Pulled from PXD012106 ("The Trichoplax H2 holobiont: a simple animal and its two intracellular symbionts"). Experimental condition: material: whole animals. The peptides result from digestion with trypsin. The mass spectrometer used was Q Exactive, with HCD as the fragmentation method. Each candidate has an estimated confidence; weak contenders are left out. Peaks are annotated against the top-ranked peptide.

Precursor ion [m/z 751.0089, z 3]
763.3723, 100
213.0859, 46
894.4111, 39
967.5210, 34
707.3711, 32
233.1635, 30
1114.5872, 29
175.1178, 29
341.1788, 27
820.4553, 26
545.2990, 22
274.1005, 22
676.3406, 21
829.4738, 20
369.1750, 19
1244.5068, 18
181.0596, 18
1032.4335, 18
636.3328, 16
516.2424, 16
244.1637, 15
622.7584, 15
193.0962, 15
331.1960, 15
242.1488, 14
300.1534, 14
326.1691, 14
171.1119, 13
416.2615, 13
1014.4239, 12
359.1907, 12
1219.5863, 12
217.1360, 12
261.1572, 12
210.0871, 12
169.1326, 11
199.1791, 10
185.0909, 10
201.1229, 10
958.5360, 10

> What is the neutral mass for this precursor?
Neutral mass = 3 × (m/z − 1.00728) = 2250.005 Da.

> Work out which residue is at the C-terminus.
Arginine (R)

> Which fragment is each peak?
- y1+, 175.1178
- y3+, 416.2615
- y4+, 545.2990
- y5+, 676.3406
- y6+, 763.3723
- y7+, 894.4111
- b2+, 261.1572
- b9+, 1032.4335
- b11+, 1244.5068
- b11++, 622.7584
- b9-H2O+, 1014.4239
- a2+, 233.1635
- int(GL), 171.1119
- int(SP), 185.0909
- int(LS), 201.1229
- int(PD), 213.0859
- int(QI), 242.1488
- int(PDL), 326.1691

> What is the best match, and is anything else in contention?
IFC(+57.02)C(+57.02)HGGLSPDLMSMEQIR
How sure: 99%

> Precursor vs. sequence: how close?
The error is -0.2 ppm relative to the theoretical m/z of 751.0091.

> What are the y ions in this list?
y1, y3, y4, y5, y6 and y7.

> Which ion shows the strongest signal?
The ion observed at m/z 763.3723 is y6+. It represents the last 6 residues (SMEQIR), charge 1+.

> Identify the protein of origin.
Serine/threonine-protein phosphatase (TRIADDRAFT_30170, B3S6H7, Trichoplax adhaerens), residues 169 to 187.